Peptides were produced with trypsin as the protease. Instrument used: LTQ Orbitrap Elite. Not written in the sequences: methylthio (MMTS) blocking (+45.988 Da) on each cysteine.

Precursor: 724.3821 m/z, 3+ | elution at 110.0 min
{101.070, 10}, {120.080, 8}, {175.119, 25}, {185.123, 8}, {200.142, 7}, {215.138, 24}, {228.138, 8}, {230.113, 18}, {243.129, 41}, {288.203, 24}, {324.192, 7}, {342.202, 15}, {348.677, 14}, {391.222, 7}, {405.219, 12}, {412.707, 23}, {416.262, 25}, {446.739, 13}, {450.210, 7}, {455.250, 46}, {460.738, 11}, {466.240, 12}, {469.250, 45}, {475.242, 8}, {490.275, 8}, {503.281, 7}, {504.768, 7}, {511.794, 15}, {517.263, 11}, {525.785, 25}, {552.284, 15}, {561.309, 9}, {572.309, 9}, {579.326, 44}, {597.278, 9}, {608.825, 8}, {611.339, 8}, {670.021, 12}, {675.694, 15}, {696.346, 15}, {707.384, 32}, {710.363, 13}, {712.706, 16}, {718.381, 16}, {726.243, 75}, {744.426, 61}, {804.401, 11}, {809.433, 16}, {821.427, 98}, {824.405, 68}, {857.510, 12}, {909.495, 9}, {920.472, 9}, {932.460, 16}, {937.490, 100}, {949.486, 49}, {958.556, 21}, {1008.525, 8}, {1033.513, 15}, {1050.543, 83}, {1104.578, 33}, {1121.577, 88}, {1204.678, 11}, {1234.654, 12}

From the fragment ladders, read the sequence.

The precursor ion at m/z 724.3821 carries charge 3+, so its neutral mass is 2170.124 Da.

From a start of water plus a proton (19.018), the y ions read from the C-terminal end:
y1 175.119: +156.101 = R
y2 288.203: +113.084 = L/I
y3 416.262: +128.059 = Q
y4 579.326: +163.064 = Y
y5 707.384: +128.058 = Q
y6 821.427: +114.043 = N
y7 949.486: +128.059 = Q
y8 1050.543: +101.057 = T
y9 1121.577: +71.034 = A
y10 1234.654: +113.077 = L/I
The last y ion falls 936.48 short of MH+, which corresponds to a gap that this step does not resolve

Starting from a proton (1.007), the b series reads from the N-terminus:
b? 450.210: +449.203 = a gap that this step does not resolve
b? 597.278: +147.068 = F
b? 710.363: +113.085 = L/I
b? 824.405: +114.042 = N
b? 937.490: +113.085 = L/I

The steps fix <gap 449.203>FLNLLATQNQYQLR, where a mass stands for residues that they leave open. I and L are not distinguished.

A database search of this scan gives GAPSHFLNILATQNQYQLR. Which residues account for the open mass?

449.203 Da is GAPSH, whose residues add up to 449.202.
Calculated mass 2170.128 Da; observed 2170.124 Da.

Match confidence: near certain
Explained peaks: 175.119 = y1; 288.203 = y2; 416.262 = y3; 579.326 = y4; 707.384 = y5; 821.427 = y6; 949.486 = y7; 475.242 = y7++; 1050.543 = y8; 1121.577 = y9; 1234.654 = y10; 450.210 = b5; 597.278 = b6; 710.363 = b7; 824.405 = b8; 412.707 = b8++; 937.490 = b9; 469.250 = b9++; 561.309 = b11++; 804.401 = y6-NH3; 932.460 = y7-NH3; 1033.513 = y8-NH3; 552.284 = y9-H2O++; 608.825 = y10-H2O++; 920.472 = b9-NH3; 460.738 = b9-NH3++; 1104.578 = b11-NH3; 101.070 = a2; 909.495 = a9; 718.381 = precursor-H2O+++; 230.113 = int(TQ); 696.346 = int(PSHFLN); 120.080 = immonium F
Probably co-isolated: EIVFTIPANTTLK, charge 2, m/z 723.91; its peaks: 342.202 = b3; 744.426 = y7; 857.510 = y8; 958.556 = y9